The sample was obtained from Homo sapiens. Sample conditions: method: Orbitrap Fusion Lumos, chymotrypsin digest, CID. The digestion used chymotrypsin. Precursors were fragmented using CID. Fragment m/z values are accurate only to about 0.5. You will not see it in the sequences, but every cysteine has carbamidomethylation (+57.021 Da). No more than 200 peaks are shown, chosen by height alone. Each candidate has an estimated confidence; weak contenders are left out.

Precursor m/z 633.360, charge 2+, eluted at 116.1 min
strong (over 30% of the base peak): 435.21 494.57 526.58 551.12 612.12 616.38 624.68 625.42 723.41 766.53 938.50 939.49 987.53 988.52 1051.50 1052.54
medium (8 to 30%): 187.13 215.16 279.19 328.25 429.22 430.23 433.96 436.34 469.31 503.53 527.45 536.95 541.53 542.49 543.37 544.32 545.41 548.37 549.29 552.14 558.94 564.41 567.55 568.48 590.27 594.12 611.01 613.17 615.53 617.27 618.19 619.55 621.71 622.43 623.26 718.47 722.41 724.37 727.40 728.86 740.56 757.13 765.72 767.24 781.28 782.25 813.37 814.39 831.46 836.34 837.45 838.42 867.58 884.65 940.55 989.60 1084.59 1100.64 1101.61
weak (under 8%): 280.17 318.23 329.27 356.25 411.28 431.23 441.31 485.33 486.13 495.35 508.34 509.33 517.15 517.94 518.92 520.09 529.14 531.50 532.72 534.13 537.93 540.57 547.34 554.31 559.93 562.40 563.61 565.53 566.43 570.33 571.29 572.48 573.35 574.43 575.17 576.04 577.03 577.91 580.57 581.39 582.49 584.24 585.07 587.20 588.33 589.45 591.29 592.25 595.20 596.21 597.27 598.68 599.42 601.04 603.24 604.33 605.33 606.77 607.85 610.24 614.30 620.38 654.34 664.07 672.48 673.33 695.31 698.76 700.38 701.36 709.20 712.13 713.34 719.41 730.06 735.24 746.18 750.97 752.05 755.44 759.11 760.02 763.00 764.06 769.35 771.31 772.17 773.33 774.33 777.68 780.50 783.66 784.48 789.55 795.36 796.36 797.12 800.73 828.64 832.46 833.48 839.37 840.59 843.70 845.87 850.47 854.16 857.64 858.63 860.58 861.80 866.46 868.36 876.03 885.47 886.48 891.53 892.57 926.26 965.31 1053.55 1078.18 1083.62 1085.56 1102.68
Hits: {"TLLTDSSIRLF": "99%"}
Formula: C57H96N14O18 | Monoisotopic mass: 1264.7027 Da | Matched intensity: 28% | Bond coverage: 8 of 10 | Protein: Xaa-Pro aminopeptidase 2 (XPNPEP2, O43895) | Protein positions: 266-276 | Neutral mass: 1264.705 Da
Ions assigned:
a2: 187.13
b2: 215.16
y2: 279.19
b3: 328.25
b4-H2O: 411.28
b4: 429.22
y3: 435.21
y3 isotope: 436.34
b9²⁺: 494.57
y9²⁺: 526.58
y4: 548.37
parent-H2O²⁺: 624.68
b7-H2O: 700.38
b7: 718.47
b7 isotope: 719.41
y6: 722.41
b8-H2O: 813.37
b8-H2O isotope: 814.39
b8: 831.46
b8 isotope: 832.46
y7: 837.45
y8: 938.50
b9: 987.53
y9: 1051.50
b10-NH3: 1083.62
b10: 1100.64